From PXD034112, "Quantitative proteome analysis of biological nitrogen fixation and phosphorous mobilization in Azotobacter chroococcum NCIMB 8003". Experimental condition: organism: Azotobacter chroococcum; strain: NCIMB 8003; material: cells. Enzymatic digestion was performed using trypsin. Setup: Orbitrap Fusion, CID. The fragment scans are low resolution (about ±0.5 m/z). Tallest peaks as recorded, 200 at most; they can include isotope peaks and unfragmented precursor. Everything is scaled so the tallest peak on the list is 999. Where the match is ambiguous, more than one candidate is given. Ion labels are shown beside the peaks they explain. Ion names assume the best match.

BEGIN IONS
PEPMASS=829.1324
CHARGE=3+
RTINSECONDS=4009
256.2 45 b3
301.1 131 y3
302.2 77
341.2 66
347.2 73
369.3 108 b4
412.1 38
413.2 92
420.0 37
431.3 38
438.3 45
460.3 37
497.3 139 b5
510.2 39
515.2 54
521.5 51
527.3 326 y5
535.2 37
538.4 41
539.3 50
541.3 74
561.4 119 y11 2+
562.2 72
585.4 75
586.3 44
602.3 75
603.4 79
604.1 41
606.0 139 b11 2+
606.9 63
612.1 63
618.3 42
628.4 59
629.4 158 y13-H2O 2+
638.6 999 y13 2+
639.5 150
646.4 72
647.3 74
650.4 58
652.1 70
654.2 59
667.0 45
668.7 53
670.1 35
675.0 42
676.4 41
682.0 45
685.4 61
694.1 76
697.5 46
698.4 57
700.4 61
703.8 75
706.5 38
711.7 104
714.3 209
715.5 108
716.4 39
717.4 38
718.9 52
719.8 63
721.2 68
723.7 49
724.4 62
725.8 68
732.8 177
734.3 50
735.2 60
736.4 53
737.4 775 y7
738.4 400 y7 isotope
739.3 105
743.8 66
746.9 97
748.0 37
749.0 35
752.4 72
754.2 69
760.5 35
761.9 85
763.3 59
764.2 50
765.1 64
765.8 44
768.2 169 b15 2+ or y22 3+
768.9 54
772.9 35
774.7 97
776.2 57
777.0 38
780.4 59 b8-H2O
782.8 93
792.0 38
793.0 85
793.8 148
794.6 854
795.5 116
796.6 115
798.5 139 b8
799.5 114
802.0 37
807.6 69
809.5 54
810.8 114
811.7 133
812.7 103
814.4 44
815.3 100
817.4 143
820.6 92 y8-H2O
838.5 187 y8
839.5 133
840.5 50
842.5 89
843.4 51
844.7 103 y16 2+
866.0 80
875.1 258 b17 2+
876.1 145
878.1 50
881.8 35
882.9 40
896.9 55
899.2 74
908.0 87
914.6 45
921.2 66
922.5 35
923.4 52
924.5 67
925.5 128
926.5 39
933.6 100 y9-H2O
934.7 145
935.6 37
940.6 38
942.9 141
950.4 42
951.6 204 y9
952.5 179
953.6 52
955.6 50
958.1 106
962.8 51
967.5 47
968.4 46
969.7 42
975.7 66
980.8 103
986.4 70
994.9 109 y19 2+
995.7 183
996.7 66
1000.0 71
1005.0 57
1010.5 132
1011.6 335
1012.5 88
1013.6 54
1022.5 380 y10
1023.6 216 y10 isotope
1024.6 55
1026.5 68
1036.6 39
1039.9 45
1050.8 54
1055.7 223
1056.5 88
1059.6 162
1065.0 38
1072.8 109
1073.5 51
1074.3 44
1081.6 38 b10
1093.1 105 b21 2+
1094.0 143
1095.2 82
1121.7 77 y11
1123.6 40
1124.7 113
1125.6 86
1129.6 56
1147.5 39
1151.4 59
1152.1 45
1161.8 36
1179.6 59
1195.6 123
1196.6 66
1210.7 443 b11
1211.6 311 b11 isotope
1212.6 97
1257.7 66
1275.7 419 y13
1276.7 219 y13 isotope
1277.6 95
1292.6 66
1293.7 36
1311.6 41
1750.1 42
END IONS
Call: LAALKPGM(ox)PWEPGVALTPLPEPGK
Certainty: very likely, 90%
Close rivals: LASLKPGMPWEPGVALTPLPEPGK (long shot, 10%)
Different peptides fit this precursor.
PTMs: oxidation on M8
Monoisotopic mass: 2484.3451 Da
Intensity explained: 35%
Cleavages seen: 13 of 23
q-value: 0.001
Residues whose order the peaks leave open: L1-A3, P6-M8, P9-W10, P12-G13, P18-L19, P20-E21, P22-K24